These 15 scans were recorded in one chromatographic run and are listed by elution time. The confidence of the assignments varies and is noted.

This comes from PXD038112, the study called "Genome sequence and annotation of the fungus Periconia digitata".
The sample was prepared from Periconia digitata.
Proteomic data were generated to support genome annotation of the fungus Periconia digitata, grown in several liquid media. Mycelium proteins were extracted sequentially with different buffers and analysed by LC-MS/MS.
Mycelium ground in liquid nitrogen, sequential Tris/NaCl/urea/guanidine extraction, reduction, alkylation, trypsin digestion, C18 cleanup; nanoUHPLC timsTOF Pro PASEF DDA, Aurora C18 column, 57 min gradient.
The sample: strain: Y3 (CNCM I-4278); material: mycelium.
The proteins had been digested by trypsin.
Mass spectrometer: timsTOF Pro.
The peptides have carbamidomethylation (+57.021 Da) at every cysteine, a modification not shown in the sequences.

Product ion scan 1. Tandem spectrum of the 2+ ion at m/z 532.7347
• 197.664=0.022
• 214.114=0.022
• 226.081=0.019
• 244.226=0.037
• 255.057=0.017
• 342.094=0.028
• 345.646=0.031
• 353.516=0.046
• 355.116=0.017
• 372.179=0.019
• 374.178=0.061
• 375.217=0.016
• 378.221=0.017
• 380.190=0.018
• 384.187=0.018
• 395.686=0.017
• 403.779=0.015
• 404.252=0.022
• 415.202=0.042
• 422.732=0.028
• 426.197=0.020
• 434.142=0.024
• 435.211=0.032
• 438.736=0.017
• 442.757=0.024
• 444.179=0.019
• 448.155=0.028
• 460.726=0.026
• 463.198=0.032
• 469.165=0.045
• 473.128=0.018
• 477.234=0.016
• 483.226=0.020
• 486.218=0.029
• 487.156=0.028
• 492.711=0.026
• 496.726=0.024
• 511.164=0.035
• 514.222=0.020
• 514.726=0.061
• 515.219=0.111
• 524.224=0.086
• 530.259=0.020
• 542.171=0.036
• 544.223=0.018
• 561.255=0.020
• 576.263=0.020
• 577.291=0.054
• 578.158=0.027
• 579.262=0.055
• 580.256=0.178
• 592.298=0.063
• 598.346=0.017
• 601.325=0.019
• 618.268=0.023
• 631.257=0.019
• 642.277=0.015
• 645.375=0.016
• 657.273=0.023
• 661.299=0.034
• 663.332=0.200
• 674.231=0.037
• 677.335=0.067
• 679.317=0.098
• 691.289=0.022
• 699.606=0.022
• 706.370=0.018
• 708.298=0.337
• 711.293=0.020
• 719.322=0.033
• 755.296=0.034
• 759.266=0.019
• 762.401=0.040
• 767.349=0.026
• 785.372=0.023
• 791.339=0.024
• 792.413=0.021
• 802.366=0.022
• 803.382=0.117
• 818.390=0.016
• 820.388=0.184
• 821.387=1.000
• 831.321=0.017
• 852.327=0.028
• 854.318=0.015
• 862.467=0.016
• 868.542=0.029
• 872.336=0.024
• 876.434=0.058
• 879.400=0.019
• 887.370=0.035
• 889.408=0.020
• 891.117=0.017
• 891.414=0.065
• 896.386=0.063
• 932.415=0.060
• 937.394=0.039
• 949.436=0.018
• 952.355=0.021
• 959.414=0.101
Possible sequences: {"DQLEEDTSK": "confident"}
PTMs: none; Molecular formula: C42H69N11O21; Explained intensity: 37%; Backbone bonds with an ion: 5 of 8; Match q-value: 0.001; From protein: Eukaryotic translation initiation factor 3 subunit E (INT6, A0A9W4UKV9)
Peak assignments: b2-H2O 226.081, y6-H2O(2+) 345.646, b4 486.218, parent-NH3(2+) 524.224, y5-H2O 561.255, y5 579.262, y6-NH3 691.289, y6 708.298, y7-H2O 803.382, y7 821.387, b7 831.321, y8-NH3 932.415, y8 949.436

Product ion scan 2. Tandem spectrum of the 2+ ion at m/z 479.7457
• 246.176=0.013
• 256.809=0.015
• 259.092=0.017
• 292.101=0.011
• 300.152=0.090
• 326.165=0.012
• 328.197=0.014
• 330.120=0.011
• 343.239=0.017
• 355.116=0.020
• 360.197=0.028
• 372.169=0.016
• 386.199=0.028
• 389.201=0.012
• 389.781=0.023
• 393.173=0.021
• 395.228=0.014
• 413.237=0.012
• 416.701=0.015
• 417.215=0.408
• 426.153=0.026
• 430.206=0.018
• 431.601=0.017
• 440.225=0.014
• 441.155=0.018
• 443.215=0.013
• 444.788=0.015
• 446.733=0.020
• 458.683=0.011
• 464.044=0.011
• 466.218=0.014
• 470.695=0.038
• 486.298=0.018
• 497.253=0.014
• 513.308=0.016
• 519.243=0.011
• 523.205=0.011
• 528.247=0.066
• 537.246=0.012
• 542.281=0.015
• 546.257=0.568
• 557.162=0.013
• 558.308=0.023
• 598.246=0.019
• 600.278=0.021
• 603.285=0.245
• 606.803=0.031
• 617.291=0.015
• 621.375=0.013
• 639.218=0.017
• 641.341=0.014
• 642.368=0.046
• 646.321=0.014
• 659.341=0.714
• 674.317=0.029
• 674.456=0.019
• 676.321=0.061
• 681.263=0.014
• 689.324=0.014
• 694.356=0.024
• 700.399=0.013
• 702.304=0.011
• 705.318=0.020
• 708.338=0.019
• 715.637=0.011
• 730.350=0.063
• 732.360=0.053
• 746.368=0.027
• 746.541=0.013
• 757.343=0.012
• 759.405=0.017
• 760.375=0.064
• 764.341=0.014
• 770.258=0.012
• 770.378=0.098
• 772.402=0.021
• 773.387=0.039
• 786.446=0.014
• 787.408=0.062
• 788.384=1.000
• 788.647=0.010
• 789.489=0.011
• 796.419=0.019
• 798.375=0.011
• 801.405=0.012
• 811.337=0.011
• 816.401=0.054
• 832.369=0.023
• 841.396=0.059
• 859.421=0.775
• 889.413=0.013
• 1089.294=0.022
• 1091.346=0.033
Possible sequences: {"VAELEGANR": "confident"}
PTMs: none; Molecular formula: C39H67N13O15; Explained intensity: 66%; Backbone bonds with an ion: 6 of 8; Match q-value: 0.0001; From protein: Uncharacterized protein (PDIGIT_LOCUS4824, A0A9W4XNP3)
Peak assignments: b3 300.152, y3 360.197, b4-H2O 395.228, b4 413.237, y4 417.215, y5-H2O 528.247, b5 542.281, y5 546.257, y6-H2O 641.341, y6 659.341, y7-H2O 770.378, y7 788.384, y8 859.421

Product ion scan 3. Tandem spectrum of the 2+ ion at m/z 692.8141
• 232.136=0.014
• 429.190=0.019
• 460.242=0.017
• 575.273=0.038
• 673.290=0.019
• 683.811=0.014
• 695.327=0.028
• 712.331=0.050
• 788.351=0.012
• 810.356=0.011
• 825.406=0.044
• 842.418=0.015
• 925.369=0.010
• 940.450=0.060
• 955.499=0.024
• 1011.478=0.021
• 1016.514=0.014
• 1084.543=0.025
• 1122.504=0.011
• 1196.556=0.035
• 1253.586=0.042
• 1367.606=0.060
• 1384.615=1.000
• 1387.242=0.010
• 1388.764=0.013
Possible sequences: {"MGGQADIHDIDGR": "confident"}
PTMs: none; Molecular formula: C55H89N19O21S; Explained intensity: 86%; Backbone bonds with an ion: 9 of 12; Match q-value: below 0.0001; From protein: histidine kinase (PDIGIT_LOCUS12871, A0A9W4XQ99)
Peak assignments: y2 232.136, y4 460.242, y5 575.273, b7 673.290, parent-H2O(2+) 683.811, y6 712.331, b8 810.356, y7 825.406, b9 925.369, y8 940.450, y9 1011.478, y10-NH3 1122.504, y11 1196.556, y12 1253.586, parent 1384.615

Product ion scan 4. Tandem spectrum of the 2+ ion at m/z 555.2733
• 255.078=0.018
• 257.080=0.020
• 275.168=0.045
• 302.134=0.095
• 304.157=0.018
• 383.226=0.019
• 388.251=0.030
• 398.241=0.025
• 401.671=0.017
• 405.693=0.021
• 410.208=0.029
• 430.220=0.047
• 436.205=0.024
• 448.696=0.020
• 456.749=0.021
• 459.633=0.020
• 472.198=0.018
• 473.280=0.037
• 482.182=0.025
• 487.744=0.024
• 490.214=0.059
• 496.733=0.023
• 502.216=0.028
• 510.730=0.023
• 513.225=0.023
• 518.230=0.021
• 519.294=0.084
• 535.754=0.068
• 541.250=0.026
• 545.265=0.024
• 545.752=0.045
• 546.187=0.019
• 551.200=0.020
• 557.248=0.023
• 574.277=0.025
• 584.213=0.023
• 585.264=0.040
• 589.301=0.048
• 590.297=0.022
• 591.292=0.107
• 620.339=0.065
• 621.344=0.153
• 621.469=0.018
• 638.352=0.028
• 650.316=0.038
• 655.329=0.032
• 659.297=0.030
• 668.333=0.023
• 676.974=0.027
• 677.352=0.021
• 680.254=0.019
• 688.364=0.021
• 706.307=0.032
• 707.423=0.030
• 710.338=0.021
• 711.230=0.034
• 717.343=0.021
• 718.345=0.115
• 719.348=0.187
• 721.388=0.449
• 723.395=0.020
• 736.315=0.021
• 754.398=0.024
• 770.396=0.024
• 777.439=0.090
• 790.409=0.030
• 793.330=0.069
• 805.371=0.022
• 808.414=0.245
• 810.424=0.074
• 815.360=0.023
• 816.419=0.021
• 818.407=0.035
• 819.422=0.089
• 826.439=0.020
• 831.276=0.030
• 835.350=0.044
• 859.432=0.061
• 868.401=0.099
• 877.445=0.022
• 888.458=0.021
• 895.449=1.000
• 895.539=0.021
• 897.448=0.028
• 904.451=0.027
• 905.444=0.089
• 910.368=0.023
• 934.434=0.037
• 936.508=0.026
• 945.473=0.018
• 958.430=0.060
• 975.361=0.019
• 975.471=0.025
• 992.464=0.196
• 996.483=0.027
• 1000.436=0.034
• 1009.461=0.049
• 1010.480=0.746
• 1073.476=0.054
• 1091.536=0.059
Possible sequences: {"VDSSTTMLGAK": "confident"}
PTMs: none; Molecular formula: C45H80N12O18S; Explained intensity: 49%; Backbone bonds with an ion: 8 of 10; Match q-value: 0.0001; From protein: L-lactate dehydrogenase (cytochrome) (PDIGIT_LOCUS13762, A0A9W4XYV5)
Peak assignments: y3 275.168, b3 302.134, y4 388.251, b5-H2O 472.198, b5 490.214, y10-H2O(2+) 496.733, y5 519.294, y6 620.339, y7 721.388, y8-H2O 790.409, y8 808.414, y9-H2O 877.445, y9 895.449, y10-H2O 992.464, y10 1010.480

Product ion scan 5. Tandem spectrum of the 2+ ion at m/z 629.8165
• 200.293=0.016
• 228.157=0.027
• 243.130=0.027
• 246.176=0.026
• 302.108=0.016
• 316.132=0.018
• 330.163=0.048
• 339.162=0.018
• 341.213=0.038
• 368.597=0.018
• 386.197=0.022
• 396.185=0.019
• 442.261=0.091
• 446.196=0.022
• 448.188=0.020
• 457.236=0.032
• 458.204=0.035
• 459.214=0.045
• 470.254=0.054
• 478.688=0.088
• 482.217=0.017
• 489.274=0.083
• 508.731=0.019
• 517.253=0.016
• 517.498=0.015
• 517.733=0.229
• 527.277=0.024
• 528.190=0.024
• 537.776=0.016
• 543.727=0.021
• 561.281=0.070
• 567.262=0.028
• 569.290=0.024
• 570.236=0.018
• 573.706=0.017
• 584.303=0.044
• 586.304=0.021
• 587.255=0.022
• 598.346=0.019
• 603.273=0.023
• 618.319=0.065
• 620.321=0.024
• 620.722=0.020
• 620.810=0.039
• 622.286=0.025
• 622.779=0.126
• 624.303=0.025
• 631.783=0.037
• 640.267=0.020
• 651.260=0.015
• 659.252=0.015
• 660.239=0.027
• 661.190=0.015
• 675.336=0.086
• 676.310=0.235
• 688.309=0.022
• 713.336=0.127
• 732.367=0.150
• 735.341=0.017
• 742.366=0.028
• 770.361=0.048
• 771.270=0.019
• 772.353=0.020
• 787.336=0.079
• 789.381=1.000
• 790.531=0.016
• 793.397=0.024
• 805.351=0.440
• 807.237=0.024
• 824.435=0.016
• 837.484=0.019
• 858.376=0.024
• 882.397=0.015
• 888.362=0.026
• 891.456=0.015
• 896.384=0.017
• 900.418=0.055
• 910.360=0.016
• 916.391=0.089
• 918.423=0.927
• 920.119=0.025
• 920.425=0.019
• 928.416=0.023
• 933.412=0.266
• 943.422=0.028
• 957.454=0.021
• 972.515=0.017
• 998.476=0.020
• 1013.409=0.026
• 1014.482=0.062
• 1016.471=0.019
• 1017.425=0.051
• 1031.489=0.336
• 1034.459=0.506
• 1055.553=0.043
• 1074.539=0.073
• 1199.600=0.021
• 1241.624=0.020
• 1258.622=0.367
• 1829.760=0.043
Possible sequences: {"GGIIEGGGEASGVR": "probable"}
PTMs: none; Molecular formula: C51H87N17O20; Explained intensity: 48%; Backbone bonds with an ion: 8 of 13; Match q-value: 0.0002; From protein: TAP42-like protein (PDIGIT_LOCUS5582, A0A9W4XTS4)
Peak assignments: b4 341.213, a5 442.261, b5 470.254, y5 489.274, b6 527.277, b7 584.303, y6 618.319, parent-H2O(2+) 620.810, y7 675.336, y8 732.367, a9 742.366, b9 770.361, y9-NH3 772.353, y9 789.381, y10-H2O 900.418, y10 918.423, b11 928.416, y11-NH3 1014.482, y11 1031.489, parent 1258.622

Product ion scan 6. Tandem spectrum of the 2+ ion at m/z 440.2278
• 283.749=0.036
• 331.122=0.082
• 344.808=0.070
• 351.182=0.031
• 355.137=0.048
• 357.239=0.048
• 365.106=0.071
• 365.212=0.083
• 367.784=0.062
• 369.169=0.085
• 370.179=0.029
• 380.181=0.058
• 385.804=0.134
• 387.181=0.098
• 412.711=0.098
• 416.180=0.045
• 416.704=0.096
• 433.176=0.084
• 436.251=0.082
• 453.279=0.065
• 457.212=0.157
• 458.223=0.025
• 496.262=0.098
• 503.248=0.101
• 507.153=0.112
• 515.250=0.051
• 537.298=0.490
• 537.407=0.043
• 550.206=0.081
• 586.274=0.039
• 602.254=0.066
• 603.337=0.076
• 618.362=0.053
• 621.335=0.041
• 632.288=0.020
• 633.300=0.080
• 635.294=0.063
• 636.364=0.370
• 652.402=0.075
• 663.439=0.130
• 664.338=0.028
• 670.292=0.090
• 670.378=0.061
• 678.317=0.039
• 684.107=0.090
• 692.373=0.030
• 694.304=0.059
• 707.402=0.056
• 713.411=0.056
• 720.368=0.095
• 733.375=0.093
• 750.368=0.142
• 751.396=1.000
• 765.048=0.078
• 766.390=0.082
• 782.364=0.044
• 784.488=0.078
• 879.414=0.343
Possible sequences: {"GADVTAAFK": "confident"}
PTMs: none; Molecular formula: C39H62N10O13; Explained intensity: 39%; Backbone bonds with an ion: 6 of 8; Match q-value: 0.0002; From protein: J domain-containing protein (PDIGIT_LOCUS9133, A0A9W4UKR7)
Peak assignments: y3 365.212, internal ADVT 387.181, y4 436.251, b6 515.250, y5 537.298, b7 586.274, y6-H2O 618.362, y6 636.364, y7-H2O 733.375, y7 751.396

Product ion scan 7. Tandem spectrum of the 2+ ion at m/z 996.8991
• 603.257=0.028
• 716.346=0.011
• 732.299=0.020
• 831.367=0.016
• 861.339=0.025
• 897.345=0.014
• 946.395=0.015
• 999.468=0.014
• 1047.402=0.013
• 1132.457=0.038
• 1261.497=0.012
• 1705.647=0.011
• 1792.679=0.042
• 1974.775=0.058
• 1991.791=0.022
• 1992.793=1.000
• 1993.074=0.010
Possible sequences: {"SLSAEDEEGEDDDEDLPK": "probable"}
PTMs: none; Molecular formula: C79H121N19O41; Explained intensity: 91%; Backbone bonds with an ion: 8 of 17; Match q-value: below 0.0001; From protein: Kinase (PDIGIT_LOCUS1936, A0A9W4XHN9)
Peak assignments: b6 603.257, y6 716.346, b7 732.299, y7 831.367, b8 861.339, y8 946.395, b10 1047.402, y10 1132.457, y11 1261.497, y15 1705.647, y16 1792.679, parent 1992.793

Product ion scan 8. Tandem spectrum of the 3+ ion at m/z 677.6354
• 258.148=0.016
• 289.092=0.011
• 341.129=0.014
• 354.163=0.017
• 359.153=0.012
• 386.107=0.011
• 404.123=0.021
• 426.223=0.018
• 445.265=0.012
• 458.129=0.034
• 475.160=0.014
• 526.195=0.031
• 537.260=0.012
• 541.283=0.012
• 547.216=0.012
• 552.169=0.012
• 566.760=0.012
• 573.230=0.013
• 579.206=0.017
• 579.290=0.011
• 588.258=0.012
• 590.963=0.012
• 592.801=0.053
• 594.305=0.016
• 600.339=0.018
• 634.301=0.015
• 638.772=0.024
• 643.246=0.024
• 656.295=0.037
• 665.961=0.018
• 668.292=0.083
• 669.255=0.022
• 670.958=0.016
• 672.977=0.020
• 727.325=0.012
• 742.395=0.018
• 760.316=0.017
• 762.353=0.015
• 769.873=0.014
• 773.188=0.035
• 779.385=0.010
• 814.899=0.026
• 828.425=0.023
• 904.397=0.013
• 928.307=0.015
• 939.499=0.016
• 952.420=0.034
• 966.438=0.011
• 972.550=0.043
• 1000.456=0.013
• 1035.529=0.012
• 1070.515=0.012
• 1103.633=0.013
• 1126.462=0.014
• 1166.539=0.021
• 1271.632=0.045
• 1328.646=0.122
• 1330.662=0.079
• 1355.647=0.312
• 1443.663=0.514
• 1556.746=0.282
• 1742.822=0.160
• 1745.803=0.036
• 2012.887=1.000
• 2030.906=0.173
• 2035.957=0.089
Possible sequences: {"QCDALDGSPDGLIEDNRR": "probable"}
PTMs: only the fixed ones; Molecular formula: C80H131N27O33S; Explained intensity: 38%; Backbone bonds with an ion: 8 of 17; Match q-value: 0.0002; From protein: Carboxylic ester hydrolase (PDIGIT_LOCUS4806, A0A9W4XHF3)
Peak assignments: b2 289.092, b3-H2O 386.107, b3 404.123, y3 445.265, b4-NH3 458.129, b4 475.160, y10(2+) 592.801, y14-H2O(2+) 769.873, y9-NH3 1070.515, y11 1271.632, y12 1328.646, y13 1443.663, y14 1556.746, y16 1742.822, parent 2030.906

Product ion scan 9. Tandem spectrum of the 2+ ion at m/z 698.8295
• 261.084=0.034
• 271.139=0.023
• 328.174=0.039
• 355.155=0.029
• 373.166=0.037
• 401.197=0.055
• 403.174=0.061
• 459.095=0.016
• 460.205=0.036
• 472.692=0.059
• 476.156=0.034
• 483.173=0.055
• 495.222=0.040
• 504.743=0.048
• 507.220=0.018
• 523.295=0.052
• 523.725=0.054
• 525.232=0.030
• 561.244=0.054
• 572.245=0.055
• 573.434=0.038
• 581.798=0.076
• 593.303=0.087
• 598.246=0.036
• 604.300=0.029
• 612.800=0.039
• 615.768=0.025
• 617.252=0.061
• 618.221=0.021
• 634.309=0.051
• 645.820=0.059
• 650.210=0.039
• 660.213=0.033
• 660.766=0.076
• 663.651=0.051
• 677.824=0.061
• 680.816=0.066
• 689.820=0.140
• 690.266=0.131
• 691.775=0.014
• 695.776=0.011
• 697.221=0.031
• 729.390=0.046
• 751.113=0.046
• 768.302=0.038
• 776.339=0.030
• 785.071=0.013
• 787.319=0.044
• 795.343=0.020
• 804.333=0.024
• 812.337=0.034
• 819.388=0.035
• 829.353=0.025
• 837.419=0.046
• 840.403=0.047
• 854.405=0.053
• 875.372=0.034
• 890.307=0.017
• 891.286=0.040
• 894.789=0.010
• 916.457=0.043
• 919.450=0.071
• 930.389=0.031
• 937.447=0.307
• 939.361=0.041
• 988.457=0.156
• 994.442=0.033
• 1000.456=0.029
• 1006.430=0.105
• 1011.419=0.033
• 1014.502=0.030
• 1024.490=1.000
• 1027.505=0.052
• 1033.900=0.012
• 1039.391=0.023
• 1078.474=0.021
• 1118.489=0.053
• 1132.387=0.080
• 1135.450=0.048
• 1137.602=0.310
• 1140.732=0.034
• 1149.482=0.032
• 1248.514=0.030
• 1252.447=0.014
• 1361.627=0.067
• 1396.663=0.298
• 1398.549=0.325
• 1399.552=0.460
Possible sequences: {"DGSISTNEAFEVK": "confident"}
PTMs: none; Molecular formula: C59H93N15O24; Explained intensity: 30%; Backbone bonds with an ion: 6 of 12; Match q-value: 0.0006; From protein: Rieske domain-containing protein (PDIGIT_LOCUS1594, A0A9W4U4B5)
Peak assignments: b4-H2O 355.155, b4 373.166, b5 460.205, b6 561.244, y11-NH3(2+) 604.300, y11(2+) 612.800, parent-H2O(2+) 689.820, a8 776.339, b8-NH3 787.319, b8 804.333, y7-NH3 819.388, b9 875.372, y8-H2O 919.450, y8 937.447, y9 1024.490

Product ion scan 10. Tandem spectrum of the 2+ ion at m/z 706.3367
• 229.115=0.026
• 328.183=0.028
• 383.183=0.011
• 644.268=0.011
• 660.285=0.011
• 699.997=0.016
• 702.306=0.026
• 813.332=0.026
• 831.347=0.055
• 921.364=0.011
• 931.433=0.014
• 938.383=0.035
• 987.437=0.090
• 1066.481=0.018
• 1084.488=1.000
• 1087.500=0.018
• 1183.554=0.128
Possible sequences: {"VEVPGVENYYDK": "probable"}
PTMs: none; Molecular formula: C64H94N14O22; Explained intensity: 92%; Backbone bonds with an ion: 5 of 11; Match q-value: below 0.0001; From protein: Elongation factor 2 (PDIGIT_LOCUS278, A0A9W4XJB9)
Peak assignments: b2 229.115, b3 328.183, y5 702.306, y6-H2O 813.332, y6 831.347, y8 987.437, y9-H2O 1066.481, y9 1084.488, y10 1183.554

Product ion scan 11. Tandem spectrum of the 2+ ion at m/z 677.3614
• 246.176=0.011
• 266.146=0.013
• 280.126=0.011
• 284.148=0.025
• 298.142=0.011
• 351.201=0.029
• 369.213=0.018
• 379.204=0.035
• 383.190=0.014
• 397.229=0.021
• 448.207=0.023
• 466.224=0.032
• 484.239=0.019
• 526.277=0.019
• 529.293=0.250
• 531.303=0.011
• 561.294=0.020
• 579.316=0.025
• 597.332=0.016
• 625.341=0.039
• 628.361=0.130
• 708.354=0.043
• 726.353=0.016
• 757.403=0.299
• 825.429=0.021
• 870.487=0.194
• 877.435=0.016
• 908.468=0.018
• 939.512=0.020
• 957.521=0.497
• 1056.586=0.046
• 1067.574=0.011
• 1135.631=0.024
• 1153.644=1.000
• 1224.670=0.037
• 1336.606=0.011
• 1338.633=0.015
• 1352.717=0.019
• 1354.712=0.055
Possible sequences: {"EAPVSIEVPGEVK": "confident"}
PTMs: none; Molecular formula: C60H100N14O21; Explained intensity: 88%; Backbone bonds with an ion: 9 of 12; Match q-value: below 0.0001; From protein: Mucin-7 (PDIGIT_LOCUS8812, A0A9W4UIQ4)
Peak assignments: y2 246.176, b3-H2O 280.126, b3 298.142, y7(2+) 379.204, internal EVPG 383.190, b5-H2O 466.224, b5 484.239, y5 529.293, b6-H2O 579.316, b6 597.332, y6 628.361, b7-H2O 708.354, b7 726.353, y7 757.403, b8 825.429, y8 870.487, y9-H2O 939.512, y9 957.521, y10 1056.586, y11-H2O 1135.631, y11 1153.644, y12 1224.670

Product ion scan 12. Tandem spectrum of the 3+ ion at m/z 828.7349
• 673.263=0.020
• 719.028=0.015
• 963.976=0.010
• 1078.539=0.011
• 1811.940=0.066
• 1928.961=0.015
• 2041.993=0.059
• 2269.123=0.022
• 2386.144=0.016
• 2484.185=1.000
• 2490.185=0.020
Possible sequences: {"VDDLDDPSFIVGHKPGPYVEER": "possible"}
Peak assignments: b6 673.263, y19(3+) 719.028, y17(2+) 963.976, y16 1811.940, y18 2041.993

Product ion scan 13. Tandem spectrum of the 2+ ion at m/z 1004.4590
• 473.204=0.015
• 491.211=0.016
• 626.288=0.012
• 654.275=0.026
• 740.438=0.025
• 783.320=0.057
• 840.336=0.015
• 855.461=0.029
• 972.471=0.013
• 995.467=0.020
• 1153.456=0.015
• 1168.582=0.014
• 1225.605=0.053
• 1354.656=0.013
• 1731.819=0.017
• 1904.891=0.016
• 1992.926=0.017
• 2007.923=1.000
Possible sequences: {"M(ox)ETLYEGPTDDPNAIGIR": "probable"}
PTMs: oxidation on M1; Molecular formula: C85H134N22O32S; Explained intensity: 96%; Backbone bonds with an ion: 7 of 17; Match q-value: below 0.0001; From protein: Elongation factor 2 (PDIGIT_LOCUS278, A0A9W4XJB9)
Peak assignments: b4-H2O 473.204, b4 491.211, b5 654.275, y7 740.438, b6 783.320, b7 840.336, y8 855.461, parent-H2O(2+) 995.467, b10 1153.456, y11 1168.582, y12 1225.605, y13 1354.656, y16 1731.819, parent 2007.923

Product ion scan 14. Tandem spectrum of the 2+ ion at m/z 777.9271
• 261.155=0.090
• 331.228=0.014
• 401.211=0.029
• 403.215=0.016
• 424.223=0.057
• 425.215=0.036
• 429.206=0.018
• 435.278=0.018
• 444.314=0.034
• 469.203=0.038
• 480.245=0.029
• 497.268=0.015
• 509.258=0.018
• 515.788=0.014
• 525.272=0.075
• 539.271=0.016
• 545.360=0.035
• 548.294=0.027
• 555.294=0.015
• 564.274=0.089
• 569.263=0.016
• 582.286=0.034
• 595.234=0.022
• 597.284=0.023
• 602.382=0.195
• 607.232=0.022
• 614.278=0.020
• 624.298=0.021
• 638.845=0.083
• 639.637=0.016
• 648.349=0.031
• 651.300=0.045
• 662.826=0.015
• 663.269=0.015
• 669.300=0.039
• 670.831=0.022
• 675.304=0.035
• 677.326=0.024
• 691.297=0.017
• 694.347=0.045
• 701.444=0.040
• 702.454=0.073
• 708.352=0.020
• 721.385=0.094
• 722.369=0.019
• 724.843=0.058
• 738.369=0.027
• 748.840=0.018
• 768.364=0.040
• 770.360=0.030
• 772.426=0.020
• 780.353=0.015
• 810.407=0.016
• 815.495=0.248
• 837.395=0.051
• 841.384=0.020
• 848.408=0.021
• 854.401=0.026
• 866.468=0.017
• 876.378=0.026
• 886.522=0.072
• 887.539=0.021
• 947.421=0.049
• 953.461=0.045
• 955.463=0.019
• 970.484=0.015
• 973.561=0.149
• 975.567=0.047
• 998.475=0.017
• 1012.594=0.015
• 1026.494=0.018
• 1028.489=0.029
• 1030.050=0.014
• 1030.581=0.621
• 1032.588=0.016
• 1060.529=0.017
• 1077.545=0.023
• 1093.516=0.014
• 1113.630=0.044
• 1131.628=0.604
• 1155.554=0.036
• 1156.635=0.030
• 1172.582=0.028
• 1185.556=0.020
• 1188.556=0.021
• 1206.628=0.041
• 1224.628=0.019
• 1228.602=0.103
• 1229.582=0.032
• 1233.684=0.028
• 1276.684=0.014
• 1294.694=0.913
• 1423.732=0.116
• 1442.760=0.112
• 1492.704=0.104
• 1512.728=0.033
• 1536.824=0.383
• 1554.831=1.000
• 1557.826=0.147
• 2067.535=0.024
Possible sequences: {"IFYTGSANVGTIIAK": "confident"}
PTMs: none; Molecular formula: C72H115N17O21; Explained intensity: 67%; Backbone bonds with an ion: 12 of 14; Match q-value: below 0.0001; From protein: Aldehyde dehydrogenase (PDIGIT_LOCUS15357, A0A9W4XS15)
Peak assignments: b2 261.155, y3 331.228, b3 424.223, y4 444.314, internal FYTG 469.203, a4 497.268, y11(2+) 515.788, b4 525.272, y5 545.360, b5-H2O 564.274, b5 582.286, y6 602.382, y13-H2O(2+) 638.845, b6-H2O 651.300, y7 701.444, y14(2+) 721.385, y8 815.495, b8 854.401, y9 886.522, b9 953.461, y10 973.561, y11-H2O 1012.594, y11 1030.581, b11-H2O 1093.516, y12-H2O 1113.630, y12 1131.628, b12-H2O 1206.628, b12 1224.628, y13-H2O 1276.684, y13 1294.694, y14-H2O 1423.732, parent 1554.831

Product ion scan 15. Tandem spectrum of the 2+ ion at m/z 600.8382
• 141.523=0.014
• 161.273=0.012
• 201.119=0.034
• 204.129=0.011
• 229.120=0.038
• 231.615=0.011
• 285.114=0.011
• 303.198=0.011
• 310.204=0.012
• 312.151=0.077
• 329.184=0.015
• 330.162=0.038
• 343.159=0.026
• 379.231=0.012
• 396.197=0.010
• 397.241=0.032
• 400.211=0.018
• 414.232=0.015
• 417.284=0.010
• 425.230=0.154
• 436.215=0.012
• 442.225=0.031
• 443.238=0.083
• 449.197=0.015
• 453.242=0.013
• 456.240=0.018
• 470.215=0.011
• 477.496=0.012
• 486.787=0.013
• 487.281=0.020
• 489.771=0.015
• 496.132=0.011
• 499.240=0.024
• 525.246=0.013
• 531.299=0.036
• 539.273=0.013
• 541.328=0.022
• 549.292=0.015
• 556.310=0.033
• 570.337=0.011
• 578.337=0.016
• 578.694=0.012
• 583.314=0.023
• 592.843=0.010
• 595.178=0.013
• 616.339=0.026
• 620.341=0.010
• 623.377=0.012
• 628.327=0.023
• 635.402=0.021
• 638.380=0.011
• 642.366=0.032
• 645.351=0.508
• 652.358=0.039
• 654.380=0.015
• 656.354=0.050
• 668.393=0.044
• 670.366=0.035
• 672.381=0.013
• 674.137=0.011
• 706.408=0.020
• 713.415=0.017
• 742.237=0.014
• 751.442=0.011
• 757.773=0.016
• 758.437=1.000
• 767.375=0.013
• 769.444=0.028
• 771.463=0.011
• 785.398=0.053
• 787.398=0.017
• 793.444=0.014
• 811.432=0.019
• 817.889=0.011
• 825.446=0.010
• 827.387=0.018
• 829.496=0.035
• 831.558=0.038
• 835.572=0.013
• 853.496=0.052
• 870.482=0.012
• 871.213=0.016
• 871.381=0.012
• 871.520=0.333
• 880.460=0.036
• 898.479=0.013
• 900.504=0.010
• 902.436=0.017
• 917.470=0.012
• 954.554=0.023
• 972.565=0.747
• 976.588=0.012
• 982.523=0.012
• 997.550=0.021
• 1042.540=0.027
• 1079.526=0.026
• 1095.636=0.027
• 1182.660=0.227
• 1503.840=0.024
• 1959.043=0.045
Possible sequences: {"DITLINDLVGK": "confident"}
PTMs: none; Molecular formula: C53H93N13O18; Explained intensity: 67%; Backbone bonds with an ion: 8 of 10; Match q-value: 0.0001; From protein: Uncharacterized protein (PDIGIT_LOCUS13086, A0A9W4XYL3)
Peak assignments: a2 201.119, y2 204.129, b2 229.120, y3 303.198, b3-H2O 312.151, b3 330.162, internal IND 343.159, b4-H2O 425.230, internal NDLV 442.225, internal LIND 456.240, y9(2+) 486.787, y6-NH3 628.327, y6 645.351, b6-H2O 652.358, b6 670.366, y7 758.437, b7 785.398, y8-H2O 853.496, a8 870.482, y8 871.520, b8-H2O 880.460, b8 898.479, y9-H2O 954.554, y9 972.565, b9 997.550